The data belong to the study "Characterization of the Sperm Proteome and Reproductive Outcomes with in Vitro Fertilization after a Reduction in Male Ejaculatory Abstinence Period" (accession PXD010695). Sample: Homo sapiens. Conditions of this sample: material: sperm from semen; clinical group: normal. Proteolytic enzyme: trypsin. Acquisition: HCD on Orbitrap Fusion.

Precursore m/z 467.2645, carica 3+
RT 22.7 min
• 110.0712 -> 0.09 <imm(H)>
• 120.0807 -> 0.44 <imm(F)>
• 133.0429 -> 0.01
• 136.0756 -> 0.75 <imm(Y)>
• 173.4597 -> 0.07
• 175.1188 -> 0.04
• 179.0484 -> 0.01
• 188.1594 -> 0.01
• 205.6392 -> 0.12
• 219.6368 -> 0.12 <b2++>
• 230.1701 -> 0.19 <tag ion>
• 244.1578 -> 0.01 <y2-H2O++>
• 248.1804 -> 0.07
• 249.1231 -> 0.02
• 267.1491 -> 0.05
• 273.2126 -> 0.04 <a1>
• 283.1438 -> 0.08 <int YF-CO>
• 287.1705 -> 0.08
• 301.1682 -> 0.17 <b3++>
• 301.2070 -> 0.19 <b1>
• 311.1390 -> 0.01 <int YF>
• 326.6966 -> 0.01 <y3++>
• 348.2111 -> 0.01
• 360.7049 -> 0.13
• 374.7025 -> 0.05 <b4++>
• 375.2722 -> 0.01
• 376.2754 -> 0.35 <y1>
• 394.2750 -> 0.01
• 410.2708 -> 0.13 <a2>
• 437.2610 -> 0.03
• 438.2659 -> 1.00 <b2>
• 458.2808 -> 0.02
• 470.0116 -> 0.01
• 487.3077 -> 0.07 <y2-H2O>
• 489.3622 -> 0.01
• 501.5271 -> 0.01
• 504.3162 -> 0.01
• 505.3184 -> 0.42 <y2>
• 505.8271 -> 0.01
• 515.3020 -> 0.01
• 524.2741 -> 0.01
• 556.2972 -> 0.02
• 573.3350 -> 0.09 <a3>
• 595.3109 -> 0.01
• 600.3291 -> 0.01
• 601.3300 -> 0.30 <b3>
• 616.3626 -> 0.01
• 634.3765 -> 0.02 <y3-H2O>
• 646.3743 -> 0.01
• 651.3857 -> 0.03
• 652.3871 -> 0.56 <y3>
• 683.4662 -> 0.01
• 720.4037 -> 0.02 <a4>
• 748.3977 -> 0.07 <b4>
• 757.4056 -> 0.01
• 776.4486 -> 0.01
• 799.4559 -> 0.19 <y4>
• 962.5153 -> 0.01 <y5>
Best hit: [+229.1629]-AHYFFEK[+229.1629] [0.99]
Molecular formula: C63[13C]8H100N12[15N]2O15; Theoretical neutral mass: 1398.7702 Da; Error: +1.1 ppm; Intensity explained: 86%; Cleavages seen: 6 of 6; From protein: Cilia- and flagella-associated protein 47 (CFAP47, Q6ZTR5); Species: Homo sapiens; Neutral mass: 1398.772 Da; Order not fixed by the main ion series: none